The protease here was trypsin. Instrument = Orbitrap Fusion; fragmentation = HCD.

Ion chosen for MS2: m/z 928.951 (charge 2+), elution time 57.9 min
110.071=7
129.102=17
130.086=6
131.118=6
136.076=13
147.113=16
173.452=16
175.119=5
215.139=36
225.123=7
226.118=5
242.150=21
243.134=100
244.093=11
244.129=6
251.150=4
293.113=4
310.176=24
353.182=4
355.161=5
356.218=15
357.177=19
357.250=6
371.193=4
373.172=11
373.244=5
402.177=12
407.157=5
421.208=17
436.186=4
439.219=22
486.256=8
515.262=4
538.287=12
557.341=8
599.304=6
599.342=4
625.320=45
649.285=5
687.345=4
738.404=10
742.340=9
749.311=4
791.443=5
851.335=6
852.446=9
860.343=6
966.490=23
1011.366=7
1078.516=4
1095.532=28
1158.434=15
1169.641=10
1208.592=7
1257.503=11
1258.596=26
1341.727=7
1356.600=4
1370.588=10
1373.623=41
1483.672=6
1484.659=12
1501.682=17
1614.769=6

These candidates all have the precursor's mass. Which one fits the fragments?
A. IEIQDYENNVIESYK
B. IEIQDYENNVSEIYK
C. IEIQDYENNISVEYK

C; IEIQDYENNISVEYK.

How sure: confident, 99%
Peak identities:
129.102,y1-H2O
130.086,y1-NH3
136.076,immonium Y
147.113,y1
215.139,a2
225.123,b2-H2O
242.150,internal IQ
243.134,b2
244.093,internal QD
293.113,internal YE
310.176,y2
353.182,internal EIQ-H2O
356.218,b3
357.177,internal IQD
371.193,internal EIQ
407.157,internal QDY
421.208,y3-H2O
439.219,y3
538.287,y4
599.304,b5
625.320,y5
738.404,y6
742.340,y12-H2O²⁺
852.446,y7
966.490,y8
1095.532,y9
1258.596,y10
1356.600,y11-NH3
1373.623,y11
1483.672,y12-H2O
1484.659,y12-NH3
1501.682,y12
1614.769,y13